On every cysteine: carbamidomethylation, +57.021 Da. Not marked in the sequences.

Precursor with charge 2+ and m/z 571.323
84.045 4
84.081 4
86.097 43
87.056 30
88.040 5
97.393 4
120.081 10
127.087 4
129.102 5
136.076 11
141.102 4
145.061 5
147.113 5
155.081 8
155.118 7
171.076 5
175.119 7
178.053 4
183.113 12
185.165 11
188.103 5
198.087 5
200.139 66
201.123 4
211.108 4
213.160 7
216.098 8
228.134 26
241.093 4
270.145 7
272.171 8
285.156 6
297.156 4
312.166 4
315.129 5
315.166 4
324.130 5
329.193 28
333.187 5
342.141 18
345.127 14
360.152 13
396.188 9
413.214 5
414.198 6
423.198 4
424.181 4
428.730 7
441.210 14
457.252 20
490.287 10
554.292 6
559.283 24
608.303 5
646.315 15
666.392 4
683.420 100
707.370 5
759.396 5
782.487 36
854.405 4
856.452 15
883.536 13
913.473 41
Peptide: GSNTVLLQGPR
How sure: high
Calculated monoisotopic mass: 1140.6251 Da
Intensity explained: 55%
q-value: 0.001
Taxon: Porites lobata
Order taken from the database: G1-S2
Assigned peaks: 683.420 [y6]; 86.097 [imm L/I]; 782.487 [y7]; 87.056 [imm N]; 329.193 [y3]; 457.252 [y4]; 342.141 [b4-H2O]; 441.210 [b5-H2O]; 360.152 [b4]; 883.536 [y8]; 183.113 [int TV-H2O]; 185.165 [int VL-CO]; 490.287 [y9-H2O++]; 155.081 [int GP]; 272.171 [y2]; 216.098 [int NT]; 213.160 [int VL]; 175.119 [y1]; 554.292 [b6-H2O]; 145.061 [b2]; 188.103 [int NT-CO]; 198.087 [int NT-H2O]; 241.093 [b3-H2O]; 127.087 [int GP-CO]; 84.045 [imm Q-NH3]; 297.156 [int NTV-H2O]; 312.166 [y3-NH3]; 315.166 [int NTV]; 201.123 [int TV]; 666.392 [y6-NH3]
Apparently also in the isolation window: NIGPLSPEASR (2+, m/z 570.81): 228.134 [b2]; 285.156 [b3]; 333.187 [y3]; 559.283 [y5]; 646.315 [y6]; 759.396 [y7]; 856.452 [y8]; 913.473 [y9]

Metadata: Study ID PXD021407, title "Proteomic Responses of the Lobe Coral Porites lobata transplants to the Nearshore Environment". Species sampled: Porites lobata. Peptides were generated by digestion with trypsin. Spectra from Q Exactive, fragmentation method HCD.